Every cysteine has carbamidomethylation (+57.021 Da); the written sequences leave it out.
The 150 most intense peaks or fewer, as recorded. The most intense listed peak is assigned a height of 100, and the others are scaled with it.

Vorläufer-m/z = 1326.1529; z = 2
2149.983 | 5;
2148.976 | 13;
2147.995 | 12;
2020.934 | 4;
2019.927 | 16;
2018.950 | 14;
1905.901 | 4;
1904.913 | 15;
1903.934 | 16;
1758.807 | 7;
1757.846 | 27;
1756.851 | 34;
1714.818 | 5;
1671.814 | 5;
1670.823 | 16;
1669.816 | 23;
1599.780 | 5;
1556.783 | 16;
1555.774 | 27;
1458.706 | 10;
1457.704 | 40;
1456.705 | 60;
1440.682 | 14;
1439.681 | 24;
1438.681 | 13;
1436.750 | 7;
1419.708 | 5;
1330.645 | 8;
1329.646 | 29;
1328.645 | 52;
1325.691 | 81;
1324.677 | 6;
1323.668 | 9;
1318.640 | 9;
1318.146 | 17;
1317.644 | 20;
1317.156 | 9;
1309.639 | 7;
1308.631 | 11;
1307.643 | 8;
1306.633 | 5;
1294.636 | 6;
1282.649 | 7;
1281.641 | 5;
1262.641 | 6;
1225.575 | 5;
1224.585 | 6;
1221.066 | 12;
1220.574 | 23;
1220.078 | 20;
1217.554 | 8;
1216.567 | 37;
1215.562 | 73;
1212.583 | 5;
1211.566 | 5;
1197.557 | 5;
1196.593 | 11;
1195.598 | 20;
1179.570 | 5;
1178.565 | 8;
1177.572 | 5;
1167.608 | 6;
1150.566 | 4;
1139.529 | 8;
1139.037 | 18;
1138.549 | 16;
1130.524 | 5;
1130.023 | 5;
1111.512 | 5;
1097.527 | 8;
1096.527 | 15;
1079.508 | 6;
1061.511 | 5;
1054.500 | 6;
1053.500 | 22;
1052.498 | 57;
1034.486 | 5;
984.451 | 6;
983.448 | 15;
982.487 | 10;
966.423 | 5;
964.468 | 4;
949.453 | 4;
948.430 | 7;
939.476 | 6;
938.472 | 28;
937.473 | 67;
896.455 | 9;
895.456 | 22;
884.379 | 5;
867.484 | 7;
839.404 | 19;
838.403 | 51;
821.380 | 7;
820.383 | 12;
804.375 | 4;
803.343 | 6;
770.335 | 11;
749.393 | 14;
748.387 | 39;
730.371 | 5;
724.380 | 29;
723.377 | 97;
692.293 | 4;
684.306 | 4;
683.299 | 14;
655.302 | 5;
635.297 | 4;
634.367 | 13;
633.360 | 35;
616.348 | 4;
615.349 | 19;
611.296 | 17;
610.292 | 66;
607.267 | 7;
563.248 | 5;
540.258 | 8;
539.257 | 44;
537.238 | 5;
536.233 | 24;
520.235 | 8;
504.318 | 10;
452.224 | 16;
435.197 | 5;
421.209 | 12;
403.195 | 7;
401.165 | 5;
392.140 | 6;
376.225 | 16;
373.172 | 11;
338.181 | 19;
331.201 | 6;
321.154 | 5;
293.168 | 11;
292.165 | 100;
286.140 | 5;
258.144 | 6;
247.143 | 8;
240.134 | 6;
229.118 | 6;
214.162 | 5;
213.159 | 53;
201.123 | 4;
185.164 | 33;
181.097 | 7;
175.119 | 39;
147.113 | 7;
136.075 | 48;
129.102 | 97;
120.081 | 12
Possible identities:
* LVYKEDFSNVQLYDVDIASNYR (confidence 99%)
Modifications: none
Formula: C120H179N29O39
Precursor mass error: -0.1 ppm
Share of listed intensity explained: 78%
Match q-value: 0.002
Precursor neutral mass: 2650.291 Da
Explained peaks: int YK at 292.165 | y6 at 723.377 | y10 at 1215.562 | y8 at 937.473 | y5 at 610.292 | y12 at 1456.705 | y9 at 1052.498 | b2 at 213.159 | y11 at 1328.645 | y7 at 838.403 | Imm-Y at 136.075 | y4 at 539.257 | y12 M+1 at 1457.704 | y1 at 175.119 | b6 at 748.387 | y10 M+1 at 1216.567 | b5 at 633.360 | y15 at 1756.851 | a2 at 185.164 | y11 M+1 at 1329.646 | y6 M+1 at 724.380 | y8 M+1 at 938.472 | y15 M+1 at 1757.846 | y13 at 1555.774 | y12-17 at 1439.681 | int YKED at 536.233 | y14 at 1669.816 | y20(2+) M+1 at 1220.574 | y9 M+1 at 1053.500 | b7 at 895.456 | y20(2+) at 1220.078 | prec-17(2+) at 1317.644 | b10 at 1195.598 | y7 M+1 at 839.404 | y2 at 338.181 | b5-18 at 615.349 | prec-17(2+) M+1 at 1318.146 | y5 M+1 at 611.296 | b3 at 376.225 | y3 at 452.224 | y19(2+) at 1138.549 | y13 M+1 at 1556.783 | y16 at 1903.934 | y14 M+1 at 1670.823 | b9 at 1096.527 | b6 M+1 at 749.393 | y12-17 M+1 at 1440.682 | y17 at 2018.950 | b5 M+1 at 634.367 | y12-18 at 1438.681 | y18 at 2147.995 | y20(2+) M+2 at 1221.066 | int YKE at 421.209 | Imm-F at 120.081 | int KED at 373.172 | int YK M+1 at 293.168 | b10 M+1 at 1196.593 | b8 at 982.487 | b4 at 504.318 | y12 M+2 at 1458.706 | b11 at 1323.668 | prec-17(2+) M+2 at 1318.640 | b7 M+1 at 896.455 | prec-18(2+) at 1317.156 | y4 M+1 at 540.258 | y11 M+2 at 1330.645 | b10-17 at 1178.565 | b9 M+1 at 1097.527 | int YKE-18 at 403.195 | b12 at 1436.750 | b11 M+1 at 1324.677 | y9 M+2 at 1054.500 | b9-17 at 1079.508 | a10 at 1167.608 | int KE at 258.144 | y8 M+2 at 939.476 | int DI at 229.118 | int KE-18 at 240.134 | y14 M+2 at 1671.814 | y9-18 at 1034.486 | y3-17 at 435.197 | b10-17 M+1 at 1179.570 | b2 M+1 at 214.162 | y2-17 at 321.154 | y20-17(2+) at 1211.566 | y19-17(2+) at 1130.023 | b14 at 1714.818 | int YKED M+1 at 537.238 | y10-18 at 1197.557 | y19-17(2+) M+1 at 1130.524 | b6-18 at 730.371 | b11-17 at 1306.633 | b12-17 at 1419.708 | b5-18 M+1 at 616.348 | int DI-28 at 201.123 | b8-18 at 964.468

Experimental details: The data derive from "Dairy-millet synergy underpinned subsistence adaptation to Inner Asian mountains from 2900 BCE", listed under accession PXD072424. Sample conditions: organism: Homo sapiens; material: dental calculus; extract: EDTA demineralization, FASP tryptic digest. Digested with trypsin. The measurements were made on Q Exactive HF.